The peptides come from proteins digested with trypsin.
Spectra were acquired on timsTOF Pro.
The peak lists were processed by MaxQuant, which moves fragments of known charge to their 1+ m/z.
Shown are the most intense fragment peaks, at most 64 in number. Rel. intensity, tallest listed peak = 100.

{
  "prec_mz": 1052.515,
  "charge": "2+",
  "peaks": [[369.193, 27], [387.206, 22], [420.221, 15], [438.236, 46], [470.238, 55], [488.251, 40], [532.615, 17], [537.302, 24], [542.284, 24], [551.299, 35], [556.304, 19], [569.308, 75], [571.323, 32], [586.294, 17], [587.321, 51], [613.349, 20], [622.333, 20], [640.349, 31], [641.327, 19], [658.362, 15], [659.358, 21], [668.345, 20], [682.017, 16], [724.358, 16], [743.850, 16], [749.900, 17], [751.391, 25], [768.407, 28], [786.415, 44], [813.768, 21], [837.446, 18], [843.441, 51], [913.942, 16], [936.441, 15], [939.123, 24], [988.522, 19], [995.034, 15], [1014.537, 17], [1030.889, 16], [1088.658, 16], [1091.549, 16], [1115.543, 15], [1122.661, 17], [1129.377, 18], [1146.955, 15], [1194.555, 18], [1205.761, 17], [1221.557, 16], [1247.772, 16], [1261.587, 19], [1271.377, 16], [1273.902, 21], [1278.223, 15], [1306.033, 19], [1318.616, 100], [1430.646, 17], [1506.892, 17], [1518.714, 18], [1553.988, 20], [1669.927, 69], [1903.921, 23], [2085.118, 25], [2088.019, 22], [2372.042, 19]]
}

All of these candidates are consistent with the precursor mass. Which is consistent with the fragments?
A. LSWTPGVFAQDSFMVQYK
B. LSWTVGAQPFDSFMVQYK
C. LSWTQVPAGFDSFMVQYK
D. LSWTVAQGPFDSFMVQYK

D

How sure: 0.99
Peak annotations: {"b3-H2O": 369.193, "b3": 387.206, "y3": 438.236, "b4-H2O": 470.238, "b4": 488.251, "y4": 537.302, "b5-H2O": 569.308, "b5": 587.321, "b6-H2O": 640.349, "b6": 658.362, "y5": 668.345, "b7-H2O": 768.407, "b7": 786.415, "b8": 843.441, "y10": 1261.587, "y11": 1318.616, "y16": 1903.921}